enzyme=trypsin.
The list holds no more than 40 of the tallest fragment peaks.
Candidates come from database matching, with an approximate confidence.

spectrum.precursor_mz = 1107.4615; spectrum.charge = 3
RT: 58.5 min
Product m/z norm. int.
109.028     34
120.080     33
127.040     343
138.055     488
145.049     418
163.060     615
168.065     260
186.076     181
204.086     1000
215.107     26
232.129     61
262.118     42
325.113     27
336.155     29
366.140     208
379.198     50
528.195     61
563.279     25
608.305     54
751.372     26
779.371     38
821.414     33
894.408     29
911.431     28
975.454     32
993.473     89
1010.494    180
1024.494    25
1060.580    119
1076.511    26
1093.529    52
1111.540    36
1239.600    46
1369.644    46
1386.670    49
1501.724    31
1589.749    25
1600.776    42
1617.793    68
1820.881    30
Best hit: AYTINSFN[+1702.5813]VTQFNV [high]
Modifications: an N-glycan of composition HexNAc2Hex8 on N8 | Chemical formula: C138H214N20O73 | Theoretical neutral mass: 3319.3648 Da | Intensity explained: 64%
Ion assignments: 120.080: immonium F; 138.055: HexNAc fragment oxonium; 168.065: HexNAc-2H2O oxonium; 186.076: HexNAc-H2O oxonium; 204.086: HexNAc oxonium; 232.129: y2; 262.118: internal FN; 336.155: b3; 366.140: HexHexNAc oxonium; 379.198: y3; 528.195: Hex2HexNAc oxonium; 563.279: b5; 608.305: y5; 779.371: b7-H2O; 821.414: y7; 911.431: b8; 993.473: b9-NH3; 1010.494: b9; 1093.529: b10-H2O; 1111.540: b10; 1239.600: b11; 1369.644: b12-NH3; 1386.670: b12; 1617.793: Y0; 1820.881: Y1